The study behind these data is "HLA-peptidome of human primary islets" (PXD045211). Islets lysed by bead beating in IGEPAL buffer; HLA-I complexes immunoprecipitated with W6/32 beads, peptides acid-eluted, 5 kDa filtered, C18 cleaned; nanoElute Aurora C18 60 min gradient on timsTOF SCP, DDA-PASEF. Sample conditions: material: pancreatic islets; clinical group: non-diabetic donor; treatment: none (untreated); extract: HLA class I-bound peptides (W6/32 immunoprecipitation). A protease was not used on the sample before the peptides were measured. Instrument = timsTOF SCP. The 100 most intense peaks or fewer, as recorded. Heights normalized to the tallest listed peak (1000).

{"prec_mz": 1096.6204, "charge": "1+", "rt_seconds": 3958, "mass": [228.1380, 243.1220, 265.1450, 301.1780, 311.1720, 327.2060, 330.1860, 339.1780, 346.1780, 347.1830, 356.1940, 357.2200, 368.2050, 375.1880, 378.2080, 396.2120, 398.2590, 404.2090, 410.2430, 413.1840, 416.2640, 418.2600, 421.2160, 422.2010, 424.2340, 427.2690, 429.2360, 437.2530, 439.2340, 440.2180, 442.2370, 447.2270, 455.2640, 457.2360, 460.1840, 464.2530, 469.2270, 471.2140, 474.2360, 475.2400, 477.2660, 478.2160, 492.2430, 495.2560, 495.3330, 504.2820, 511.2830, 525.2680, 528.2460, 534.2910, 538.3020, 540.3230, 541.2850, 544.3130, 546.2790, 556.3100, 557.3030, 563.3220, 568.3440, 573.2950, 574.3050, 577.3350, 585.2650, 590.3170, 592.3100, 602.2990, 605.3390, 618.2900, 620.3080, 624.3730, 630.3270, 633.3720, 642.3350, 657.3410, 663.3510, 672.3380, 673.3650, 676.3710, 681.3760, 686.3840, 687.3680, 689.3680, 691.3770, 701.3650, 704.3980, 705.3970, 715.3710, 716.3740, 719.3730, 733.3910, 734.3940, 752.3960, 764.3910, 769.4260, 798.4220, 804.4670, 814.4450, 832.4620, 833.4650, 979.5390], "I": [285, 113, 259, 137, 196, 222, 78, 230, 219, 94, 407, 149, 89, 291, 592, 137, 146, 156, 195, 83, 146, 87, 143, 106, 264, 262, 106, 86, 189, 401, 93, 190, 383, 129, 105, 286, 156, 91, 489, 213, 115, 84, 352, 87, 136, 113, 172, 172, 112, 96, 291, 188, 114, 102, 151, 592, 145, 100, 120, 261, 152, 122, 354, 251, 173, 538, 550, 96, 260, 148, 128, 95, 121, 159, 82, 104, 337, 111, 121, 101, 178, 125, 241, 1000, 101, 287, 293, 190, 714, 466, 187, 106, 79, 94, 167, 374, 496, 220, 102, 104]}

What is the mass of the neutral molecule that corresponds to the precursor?
Neutral mass = 1 × (m/z − 1.00728) = 1095.613 Da.

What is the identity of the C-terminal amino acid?
V, that is, valine.

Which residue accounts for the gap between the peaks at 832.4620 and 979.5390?
Here the gap is 147.0770, a match for phenylalanine (F) with its residue mass of 147.0684.

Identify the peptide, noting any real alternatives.
1. VQAGVTYLFV - 99%

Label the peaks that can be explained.
228.1380 b2+, 265.1450 y2+, 356.1940 b4+, 378.2080 internal-TYL, 421.2160 internal-GVTY, 427.2690 a5+, 437.2530 b5-H2O+, 455.2640 b5+, 477.2660 internal-VTYL, 525.2680 internal-TYLF, 538.3020 b6-H2O+, 541.2850 y4+, 556.3100 b6+, 642.3350 y5+, 691.3770 a7+, 701.3650 b7-H2O+, 719.3730 b7+, 798.4220 y7+, 804.4670 a8+, 814.4450 b8-H2O+, 832.4620 b8+, 833.4650 b8+ iso1, 979.5390 b9+

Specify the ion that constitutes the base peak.
At m/z 701.3650 the ion is b7-H2O+, which denotes the first 7 residues (VQAGVTY), charge 1+ after loss of water.

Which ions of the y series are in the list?
y2, y4, y5 and y7.

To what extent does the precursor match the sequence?
That is an error of +15.2 ppm, since the calculated m/z is 1096.6037.

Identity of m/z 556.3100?
For m/z 556.3100, the assignment is b6+: the first 6 residues (VQAGVT), charge 1+.